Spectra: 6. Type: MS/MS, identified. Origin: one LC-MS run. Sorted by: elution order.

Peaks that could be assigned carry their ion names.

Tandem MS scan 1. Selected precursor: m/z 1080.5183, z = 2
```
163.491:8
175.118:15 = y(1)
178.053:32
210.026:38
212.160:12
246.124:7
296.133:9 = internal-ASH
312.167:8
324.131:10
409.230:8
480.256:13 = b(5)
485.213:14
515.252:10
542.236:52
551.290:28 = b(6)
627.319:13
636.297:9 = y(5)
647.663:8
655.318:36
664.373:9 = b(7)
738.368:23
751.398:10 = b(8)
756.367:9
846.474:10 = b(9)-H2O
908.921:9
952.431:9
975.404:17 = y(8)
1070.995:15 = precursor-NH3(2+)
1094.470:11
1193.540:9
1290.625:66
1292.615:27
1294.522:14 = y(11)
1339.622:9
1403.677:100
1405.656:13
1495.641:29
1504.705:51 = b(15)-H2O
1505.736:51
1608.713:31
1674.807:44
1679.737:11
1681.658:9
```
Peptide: ALASHALSIFGDHSDVMAC(+57.02)R with an M+2 precursor
Chance of being right: 90%
Elemental formula: C91H144N28O29S2 | Theoretical neutral mass: 2157.0095 Da | Cleavages seen: 8 of 19 | Measured neutral mass: 2159.022 Da (M+2 peak)
Probable co-eluting peptide: AFEHGITPIVC(+57.02)C(+57.02)GETLAQR [z=2] - b(4) at 485.21 | b(5) at 542.24 | b(6) at 655.32 | b(7) at 756.37 | y(9) at 1094.47 | y(10) at 1193.54 | y(12) at 1403.68

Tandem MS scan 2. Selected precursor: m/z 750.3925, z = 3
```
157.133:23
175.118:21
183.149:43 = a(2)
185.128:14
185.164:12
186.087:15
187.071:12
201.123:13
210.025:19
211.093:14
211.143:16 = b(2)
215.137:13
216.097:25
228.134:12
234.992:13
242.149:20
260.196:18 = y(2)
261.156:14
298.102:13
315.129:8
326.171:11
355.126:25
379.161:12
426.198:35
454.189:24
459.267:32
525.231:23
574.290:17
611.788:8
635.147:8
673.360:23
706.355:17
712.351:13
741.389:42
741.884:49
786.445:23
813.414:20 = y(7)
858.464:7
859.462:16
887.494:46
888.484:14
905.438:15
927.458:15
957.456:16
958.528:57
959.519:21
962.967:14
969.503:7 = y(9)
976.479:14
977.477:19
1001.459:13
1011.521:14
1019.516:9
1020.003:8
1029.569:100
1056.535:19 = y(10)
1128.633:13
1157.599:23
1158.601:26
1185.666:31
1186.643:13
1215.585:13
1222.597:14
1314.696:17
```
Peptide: IPIDLHTHYTSGVASMTYLK with an M+2 precursor
Chance of being right: 85%
Elemental formula: C102H159N25O30S | Theoretical neutral mass: 2246.1405 Da | Cleavages seen: 5 of 19 | Measured neutral mass: 2248.156 Da (M+2 peak)

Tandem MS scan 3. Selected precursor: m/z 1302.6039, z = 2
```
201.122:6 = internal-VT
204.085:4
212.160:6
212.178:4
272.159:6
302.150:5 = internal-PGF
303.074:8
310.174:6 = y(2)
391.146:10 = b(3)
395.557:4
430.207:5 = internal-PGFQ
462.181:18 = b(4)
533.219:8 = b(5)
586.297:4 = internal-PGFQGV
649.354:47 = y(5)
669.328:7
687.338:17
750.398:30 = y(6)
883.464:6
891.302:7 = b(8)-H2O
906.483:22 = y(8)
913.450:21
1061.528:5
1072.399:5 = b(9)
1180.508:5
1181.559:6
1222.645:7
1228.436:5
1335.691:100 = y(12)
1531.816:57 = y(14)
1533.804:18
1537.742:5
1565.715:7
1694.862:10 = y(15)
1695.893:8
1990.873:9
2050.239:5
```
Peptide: MVC(+57.02)AAC(+57.02)DTYPVPGFQGVTPLEYK with an M+1 precursor
Chance of being right: 90%
Elemental formula: C116H175N27O35S3 | Theoretical neutral mass: 2602.1906 Da | Cleavages seen: 10 of 22 | Measured neutral mass: 2603.193 Da (M+1 peak)

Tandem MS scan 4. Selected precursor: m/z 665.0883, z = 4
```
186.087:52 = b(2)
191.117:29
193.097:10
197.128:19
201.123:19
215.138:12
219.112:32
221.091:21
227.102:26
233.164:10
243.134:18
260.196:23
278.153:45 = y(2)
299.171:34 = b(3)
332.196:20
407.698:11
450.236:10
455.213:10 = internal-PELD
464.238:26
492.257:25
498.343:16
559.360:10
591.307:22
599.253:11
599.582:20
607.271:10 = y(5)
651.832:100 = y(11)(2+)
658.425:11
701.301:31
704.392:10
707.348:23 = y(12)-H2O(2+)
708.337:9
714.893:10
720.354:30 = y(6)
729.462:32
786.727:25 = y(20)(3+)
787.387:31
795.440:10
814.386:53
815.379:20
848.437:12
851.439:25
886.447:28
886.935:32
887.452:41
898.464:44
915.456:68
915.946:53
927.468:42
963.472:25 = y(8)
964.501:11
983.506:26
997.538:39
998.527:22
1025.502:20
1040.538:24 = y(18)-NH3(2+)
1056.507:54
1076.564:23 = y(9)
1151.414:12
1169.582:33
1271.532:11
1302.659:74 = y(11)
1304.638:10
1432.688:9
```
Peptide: NAITC(+57.02)RPADLLEPELDKIEAEMK with an M+1 precursor
Chance of being right: 90%
Elemental formula: C113H190N30O39S2 | Theoretical neutral mass: 2655.3248 Da | Cleavages seen: 8 of 22 | Measured neutral mass: 2656.324 Da (M+1 peak)

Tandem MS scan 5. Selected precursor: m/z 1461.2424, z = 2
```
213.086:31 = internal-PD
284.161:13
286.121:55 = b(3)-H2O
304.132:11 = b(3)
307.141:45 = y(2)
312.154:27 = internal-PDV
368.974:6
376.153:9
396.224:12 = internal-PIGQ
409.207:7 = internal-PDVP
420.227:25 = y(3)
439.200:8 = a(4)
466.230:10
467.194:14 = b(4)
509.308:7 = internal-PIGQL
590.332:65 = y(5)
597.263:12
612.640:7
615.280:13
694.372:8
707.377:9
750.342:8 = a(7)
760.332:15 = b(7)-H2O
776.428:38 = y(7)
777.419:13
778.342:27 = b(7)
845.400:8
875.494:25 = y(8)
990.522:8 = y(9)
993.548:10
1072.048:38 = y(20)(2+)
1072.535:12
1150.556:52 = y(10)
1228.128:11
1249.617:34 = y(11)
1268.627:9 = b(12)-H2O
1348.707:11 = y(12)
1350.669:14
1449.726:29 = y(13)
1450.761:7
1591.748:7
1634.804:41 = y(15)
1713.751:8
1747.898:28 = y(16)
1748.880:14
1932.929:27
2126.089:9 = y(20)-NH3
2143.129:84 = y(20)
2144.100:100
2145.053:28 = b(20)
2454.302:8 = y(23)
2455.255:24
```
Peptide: ATMYPDVPIGQLGQTVVC(+57.02)DVSVGLIC(+57.02)K with an M+1 precursor
Chance of being right: 85%
Competing matches: ATMYPDVPIGQ(+0.98)LGQTVVC(+57.02)DVSVGLIC(+57.02)K (confidence 15%)
Either deamidation, or the instrument picked a heavier isotope.
Elemental formula: C127H210N32O40S3 | Theoretical neutral mass: 2919.4544 Da | Cleavages seen: 15 of 26 | Measured neutral mass: 2920.470 Da (M+1 peak)

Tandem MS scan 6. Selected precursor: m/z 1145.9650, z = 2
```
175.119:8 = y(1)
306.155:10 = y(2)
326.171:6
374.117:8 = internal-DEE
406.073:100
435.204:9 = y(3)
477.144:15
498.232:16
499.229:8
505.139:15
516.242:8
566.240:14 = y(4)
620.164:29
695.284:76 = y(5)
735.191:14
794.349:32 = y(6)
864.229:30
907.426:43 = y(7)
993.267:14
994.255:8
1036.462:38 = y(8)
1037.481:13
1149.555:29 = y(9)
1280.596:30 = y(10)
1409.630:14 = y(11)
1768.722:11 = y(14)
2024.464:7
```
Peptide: C(+57.02)DM(+15.99)VDDEEMLELVEMEMR with an M+1 precursor
Chance of being right: 99%
Elemental formula: C90H148N22O37S5 | Theoretical neutral mass: 2288.8979 Da | Cleavages seen: 12 of 17 | Measured neutral mass: 2289.915 Da (M+1 peak)

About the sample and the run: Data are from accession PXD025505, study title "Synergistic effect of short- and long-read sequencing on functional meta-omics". The study compares short-read, long-read and hybrid metagenomic assemblies for gene and protein prediction. For one human fecal sample from a healthy volunteer, metatranscriptomic and metaproteomic data were used to check the metagenome-based protein predictions. The single metaproteomic run is searched against the predicted protein databases. Sample details: organism: human gut metagenome; material: feces; clinical group: healthy; extract: protein fraction from sequential DNA/RNA/protein extraction, in-gel tryptic digest. Protein cleavage by trypsin. The instrument used was Q Exactive HF.